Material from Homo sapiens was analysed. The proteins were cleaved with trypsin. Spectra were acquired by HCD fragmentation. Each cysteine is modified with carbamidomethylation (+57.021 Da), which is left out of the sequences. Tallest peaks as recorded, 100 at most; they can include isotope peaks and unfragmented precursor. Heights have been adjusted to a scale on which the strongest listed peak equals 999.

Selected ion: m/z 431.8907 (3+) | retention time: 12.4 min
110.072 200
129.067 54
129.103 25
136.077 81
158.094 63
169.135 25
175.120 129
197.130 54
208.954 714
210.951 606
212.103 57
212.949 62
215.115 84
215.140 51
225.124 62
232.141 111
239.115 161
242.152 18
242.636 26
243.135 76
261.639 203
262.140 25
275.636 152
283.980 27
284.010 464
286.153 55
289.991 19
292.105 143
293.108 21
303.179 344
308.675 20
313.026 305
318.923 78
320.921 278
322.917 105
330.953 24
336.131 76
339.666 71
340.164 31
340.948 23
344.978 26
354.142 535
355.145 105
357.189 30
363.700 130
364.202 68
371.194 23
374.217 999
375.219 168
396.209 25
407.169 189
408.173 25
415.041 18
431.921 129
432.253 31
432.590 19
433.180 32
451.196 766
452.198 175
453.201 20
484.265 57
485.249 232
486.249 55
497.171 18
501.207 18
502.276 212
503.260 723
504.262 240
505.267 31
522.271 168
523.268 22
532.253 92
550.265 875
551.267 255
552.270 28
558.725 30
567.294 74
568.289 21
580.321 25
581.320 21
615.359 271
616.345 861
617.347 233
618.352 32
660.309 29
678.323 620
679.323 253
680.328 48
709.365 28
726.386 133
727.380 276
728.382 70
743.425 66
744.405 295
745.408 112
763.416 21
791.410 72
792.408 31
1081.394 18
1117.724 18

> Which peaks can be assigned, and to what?
374.22 y4; 550.27 b5; 616.35 y6; 451.20 b4; 503.26 y5; 678.32 b6; 354.14 b3; 303.18 y3; 744.41 y7; 727.38 y7-NH3; 551.27 b5 M+1; 679.32 b6 M+1; 504.26 y5 M+1; 617.35 y6 M+1; 110.07 immonium H; 452.20 b4 M+1; 375.22 y4 M+1; 522.27 a5; 239.12 b2; 275.64 b5^2; 175.12 y1; 745.41 y7 M+1; 232.14 y2; 355.15 b3 M+1; 532.25 b5-H2O; 215.12 y2-NH3; 336.13 b3-H2O; 243.14 int LQ[Deamidated]; 791.41 b7; 339.67 b6^2; 728.38 y7-NH3 M+1; 158.09 y1-NH3; 286.15 y3-NH3; 197.13 int PV; 129.07 int AG; 215.14 int LQ[Deamidated]-CO; 680.33 b6 M+2; 618.35 y6 M+2; 340.16 b6^2 M+1; 792.41 b7 M+1; 505.27 y5 M+2; 357.19 y4-NH3; 660.31 b6-H2O; 552.27 b5 M+2; 396.21 b7^2; 169.14 int PV-CO; 371.19 int QLQ[Deamidated]; 763.42 a7; 308.68 y6^2; 453.20 b4 M+2; 242.15 int QL

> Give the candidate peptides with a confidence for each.
HTDPVQLQ[Deamidated]AAGR
ID confidence: 99%

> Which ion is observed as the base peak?
m/z 374.217 is due to y4, that is, the last 4 residues (AAGR), charge 1+.

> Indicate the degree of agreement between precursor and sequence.
Calc. m/z 431.8897, error +2.3 ppm.

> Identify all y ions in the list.
y1, y2, y3, y4, y5, y6 and y7.

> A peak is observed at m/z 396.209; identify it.
Identity of m/z 396.209: b7^2 - the first 7 residues (HTDPVQL), charge 2+.